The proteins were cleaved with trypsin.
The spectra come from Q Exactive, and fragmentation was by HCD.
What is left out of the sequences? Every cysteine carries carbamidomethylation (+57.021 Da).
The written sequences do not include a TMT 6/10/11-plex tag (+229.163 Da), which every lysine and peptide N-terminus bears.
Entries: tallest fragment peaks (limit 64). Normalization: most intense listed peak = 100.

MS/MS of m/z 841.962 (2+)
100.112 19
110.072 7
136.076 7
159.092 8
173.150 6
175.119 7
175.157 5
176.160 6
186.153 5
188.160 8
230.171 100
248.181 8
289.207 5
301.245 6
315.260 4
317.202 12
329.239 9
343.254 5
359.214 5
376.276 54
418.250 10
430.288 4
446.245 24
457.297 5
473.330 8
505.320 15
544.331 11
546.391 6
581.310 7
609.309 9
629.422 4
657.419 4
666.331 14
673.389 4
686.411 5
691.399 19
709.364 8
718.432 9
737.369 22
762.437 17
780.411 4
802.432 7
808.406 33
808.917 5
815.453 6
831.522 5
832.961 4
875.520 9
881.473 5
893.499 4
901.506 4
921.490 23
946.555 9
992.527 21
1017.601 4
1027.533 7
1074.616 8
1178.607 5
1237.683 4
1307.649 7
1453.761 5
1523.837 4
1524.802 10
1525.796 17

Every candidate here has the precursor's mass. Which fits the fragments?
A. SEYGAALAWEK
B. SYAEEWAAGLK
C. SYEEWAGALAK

Candidate A. Per candidate, the matched b and y ions number 19 for A, 4 for B and 5 for C.

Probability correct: 0.99
Annotation:
y1 376.276
y2 505.320
y3 691.399
y4 762.437
y5 875.520
y6 946.555
y7 1017.601
y8 1074.616
y9 1237.683
b1 317.202
b2 446.245
b3 609.309
b4 666.331
b5 737.369
b6 808.406
b7 921.490
b8 992.527
b9 1178.607
b10 1307.649
y3-H2O 673.389
a1 289.207
a2 418.250
a3 581.310
a6 780.411
a7 893.499
p-H2O++ 832.961
immonium Y 136.076
immonium W 159.092
cleaved tag 230.171